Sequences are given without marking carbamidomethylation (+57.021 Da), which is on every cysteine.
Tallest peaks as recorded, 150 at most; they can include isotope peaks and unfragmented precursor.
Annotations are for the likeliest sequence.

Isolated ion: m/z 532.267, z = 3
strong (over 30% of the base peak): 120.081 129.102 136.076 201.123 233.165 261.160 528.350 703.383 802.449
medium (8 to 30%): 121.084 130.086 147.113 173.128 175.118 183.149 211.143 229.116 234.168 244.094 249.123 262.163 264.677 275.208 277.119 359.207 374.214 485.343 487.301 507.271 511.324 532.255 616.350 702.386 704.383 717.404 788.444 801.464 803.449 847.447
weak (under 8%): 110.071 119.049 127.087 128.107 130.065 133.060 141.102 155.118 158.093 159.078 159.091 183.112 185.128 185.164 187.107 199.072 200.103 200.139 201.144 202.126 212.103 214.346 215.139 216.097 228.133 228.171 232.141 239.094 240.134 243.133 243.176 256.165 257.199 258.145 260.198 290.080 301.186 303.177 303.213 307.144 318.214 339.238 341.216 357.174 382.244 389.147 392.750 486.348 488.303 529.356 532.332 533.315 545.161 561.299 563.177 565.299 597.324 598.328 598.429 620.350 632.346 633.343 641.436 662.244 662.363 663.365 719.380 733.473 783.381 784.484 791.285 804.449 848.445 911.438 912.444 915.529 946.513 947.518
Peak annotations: 129.10 y1-H2O | 136.08 imm Y | 528.35 y4 | 147.11 y1 | 130.09 y1-NH3 | 511.32 y4-NH3 | 264.68 y4 2+ | 529.36 y4 isotope | 318.21 y2 | 301.19 y2-NH3 | 256.17 y4-NH3 2+ | 563.18 b5 | 915.53 y7-H2O | 545.16 b5-H2O | 641.44 y5 | 791.29 b7 | 662.24 b6
Best hit: DGTCEVEYIPIK[Carbamyl]K
Match confidence: 0.40
Other contenders: another sequence or form (prob. 0.60)
Precursor neutral mass: 1593.779 Da

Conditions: The biological source of the sample is Dreissena polymorpha. Proteins were subjected to digestion with trypsin. Run on Q Exactive.